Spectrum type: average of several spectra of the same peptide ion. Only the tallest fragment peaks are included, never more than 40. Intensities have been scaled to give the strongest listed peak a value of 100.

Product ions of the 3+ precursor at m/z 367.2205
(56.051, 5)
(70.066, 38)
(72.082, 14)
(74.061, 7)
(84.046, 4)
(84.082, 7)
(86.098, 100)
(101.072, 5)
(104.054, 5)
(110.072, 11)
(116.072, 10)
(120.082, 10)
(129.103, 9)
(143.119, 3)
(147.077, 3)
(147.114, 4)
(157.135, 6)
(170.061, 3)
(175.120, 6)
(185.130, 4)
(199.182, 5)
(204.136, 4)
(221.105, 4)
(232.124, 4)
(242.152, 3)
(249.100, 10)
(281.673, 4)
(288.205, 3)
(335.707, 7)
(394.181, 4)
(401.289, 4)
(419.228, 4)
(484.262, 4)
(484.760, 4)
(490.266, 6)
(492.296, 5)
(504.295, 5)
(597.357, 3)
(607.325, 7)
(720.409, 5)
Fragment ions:
y1 +K 147.114
y1^2+ 74.061
y2 +G 204.136
y4 +SQ 419.228
y5 +A 490.266
b2 +AL 185.130
y1-H2O 129.103
a2 157.135
imm. Q-NH3 84.046
imm. K-NH3 84.082
imm. L/I 86.098
imm. Q 101.072
Interpretation: ALLQALASQGK 99%
Molecular formula: C48H86N14O15 | Calculated monoisotopic mass: 1098.6397 Da | Intensity explained: 46% | Cleavages seen: 5 of 10 | Source protein: ATP-dependent dethiobiotin synthetase BioD 2 (bioD2, P0A6E9) | Residues: 22-32 | Residues whose order the peaks leave open: A1-L2, L3-L6, S8-Q9

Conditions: The sample was obtained from Escherichia coli. Fragmentation was done with HCD.